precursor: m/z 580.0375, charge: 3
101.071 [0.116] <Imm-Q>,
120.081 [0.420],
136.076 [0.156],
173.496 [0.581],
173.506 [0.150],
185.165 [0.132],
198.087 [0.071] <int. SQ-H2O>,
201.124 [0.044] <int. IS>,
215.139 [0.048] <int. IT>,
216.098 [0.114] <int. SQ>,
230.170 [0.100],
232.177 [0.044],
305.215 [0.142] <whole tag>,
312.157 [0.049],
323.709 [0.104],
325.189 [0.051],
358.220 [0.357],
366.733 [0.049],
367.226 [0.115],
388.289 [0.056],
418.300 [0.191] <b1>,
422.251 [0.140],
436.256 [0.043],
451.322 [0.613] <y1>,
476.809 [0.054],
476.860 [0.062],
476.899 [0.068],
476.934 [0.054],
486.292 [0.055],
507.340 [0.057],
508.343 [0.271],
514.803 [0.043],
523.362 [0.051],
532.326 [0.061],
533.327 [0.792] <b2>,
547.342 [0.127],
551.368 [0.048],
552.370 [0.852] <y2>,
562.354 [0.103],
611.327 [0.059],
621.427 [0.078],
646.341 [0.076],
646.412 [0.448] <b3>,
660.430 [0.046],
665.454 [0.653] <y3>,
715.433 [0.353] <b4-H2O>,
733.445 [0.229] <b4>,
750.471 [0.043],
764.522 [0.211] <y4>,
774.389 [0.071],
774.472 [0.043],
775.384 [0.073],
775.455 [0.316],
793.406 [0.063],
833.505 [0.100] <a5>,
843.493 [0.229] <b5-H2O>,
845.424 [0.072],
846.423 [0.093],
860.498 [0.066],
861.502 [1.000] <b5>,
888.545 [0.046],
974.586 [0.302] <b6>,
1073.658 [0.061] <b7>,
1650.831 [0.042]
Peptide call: (tmtpro)-IDISQLVITK(tmtpro)
ID confidence: very strong
Other candidates: none
Formula: C67[13C]14H142N14[15N]4O22
Monoisotopic mass: 1737.0897 Da
Matched intensity: 58%
Bonds covered: 9 of 9
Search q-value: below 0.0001
Protein: DNA polymerase delta catalytic subunit (Pold1, P52431)
Residues: 874-883
Protein's organism: Mus musculus
Observed mass: 1737.091 Da
Residues whose order the peaks leave open: none

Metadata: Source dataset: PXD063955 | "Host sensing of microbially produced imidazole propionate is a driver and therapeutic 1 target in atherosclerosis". organism=Mus musculus. Cells lysed in 2% SDS/TCEP buffer with protease and phosphatase inhibitors, boiled, clarified; protein digested and analysed by LC-MS/MS on an Orbitrap Fusion, likely isobaric-labelled multiplexes with peptide fractions. Cleavage enzyme: trypsin. Instrument and fragmentation method: Orbitrap Fusion, HCD.